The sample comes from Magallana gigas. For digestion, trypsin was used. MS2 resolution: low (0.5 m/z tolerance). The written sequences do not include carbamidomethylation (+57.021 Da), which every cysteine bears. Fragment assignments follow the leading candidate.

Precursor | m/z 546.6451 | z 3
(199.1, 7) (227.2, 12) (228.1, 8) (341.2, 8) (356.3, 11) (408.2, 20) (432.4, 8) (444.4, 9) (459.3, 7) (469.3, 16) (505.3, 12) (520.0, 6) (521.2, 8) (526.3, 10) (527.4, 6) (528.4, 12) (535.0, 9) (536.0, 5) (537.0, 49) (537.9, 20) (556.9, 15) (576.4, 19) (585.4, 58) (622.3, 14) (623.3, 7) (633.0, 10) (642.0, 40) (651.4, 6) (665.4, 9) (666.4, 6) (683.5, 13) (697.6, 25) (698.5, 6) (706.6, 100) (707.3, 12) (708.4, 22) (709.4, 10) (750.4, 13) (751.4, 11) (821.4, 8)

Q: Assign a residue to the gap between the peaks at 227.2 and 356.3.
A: The separation is 129.1, consistent with glutamate (E) at residue mass 129.0.

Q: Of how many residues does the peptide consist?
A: Peptide length = 15 residues.

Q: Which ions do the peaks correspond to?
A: 706.6 (y13++); 585.4 (y11++); 642.0 (y12++); 576.4 (y5+); 469.3 (b4+); 556.9 (y10++); 227.2 (b2+); 505.3 (y4+); 356.3 (b3+); 526.3 (b5+); 633.0 (y12-H2O++); 444.4 (y8++); 199.1 (a2+)

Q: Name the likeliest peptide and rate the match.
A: LLELGPKPDVATQTR (high)

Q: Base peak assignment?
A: m/z 706.6 represents y13++, namely the last 13 residues (ELGPKPDVATQTR), charge 2+.